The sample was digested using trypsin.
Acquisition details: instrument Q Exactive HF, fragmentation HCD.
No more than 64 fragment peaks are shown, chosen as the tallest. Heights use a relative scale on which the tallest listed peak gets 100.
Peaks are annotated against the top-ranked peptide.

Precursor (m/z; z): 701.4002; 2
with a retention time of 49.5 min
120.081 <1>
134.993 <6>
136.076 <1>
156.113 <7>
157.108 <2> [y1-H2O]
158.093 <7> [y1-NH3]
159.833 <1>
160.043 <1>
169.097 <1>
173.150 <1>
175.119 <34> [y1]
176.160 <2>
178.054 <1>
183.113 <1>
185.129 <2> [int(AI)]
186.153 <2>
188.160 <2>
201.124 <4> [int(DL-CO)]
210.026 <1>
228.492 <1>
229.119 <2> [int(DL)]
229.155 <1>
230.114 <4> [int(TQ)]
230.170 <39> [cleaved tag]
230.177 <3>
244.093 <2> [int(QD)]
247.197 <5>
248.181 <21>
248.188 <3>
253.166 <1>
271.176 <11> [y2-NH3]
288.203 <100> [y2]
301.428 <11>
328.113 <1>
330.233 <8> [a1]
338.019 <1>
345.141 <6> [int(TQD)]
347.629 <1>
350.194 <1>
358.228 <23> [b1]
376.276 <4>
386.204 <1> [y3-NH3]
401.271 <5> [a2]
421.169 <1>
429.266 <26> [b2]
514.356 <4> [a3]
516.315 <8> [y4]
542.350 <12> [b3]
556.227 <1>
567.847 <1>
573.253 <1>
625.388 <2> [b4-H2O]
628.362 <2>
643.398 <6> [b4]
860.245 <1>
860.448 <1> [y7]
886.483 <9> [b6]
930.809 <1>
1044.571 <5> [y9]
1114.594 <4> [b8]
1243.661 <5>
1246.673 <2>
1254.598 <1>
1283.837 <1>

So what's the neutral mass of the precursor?
1400.786 Da, calculated as (m/z − 1.00728) × 2.

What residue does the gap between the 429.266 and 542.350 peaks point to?
The gap comes to 113.084. The residue that fits is leucine or isoleucine (L/I), residue mass 113.084.

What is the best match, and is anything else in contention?
[+229.1629]-QAITQDLDLR
Conf.: 0.99

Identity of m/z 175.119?
m/z 175.119 is assigned as y1, that is, the last residue (R), charge 1+.

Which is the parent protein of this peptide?
Reelin (Reln, Q60841), residues 2937 to 2946.

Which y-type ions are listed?
y1, y2, y4, y7 and y9.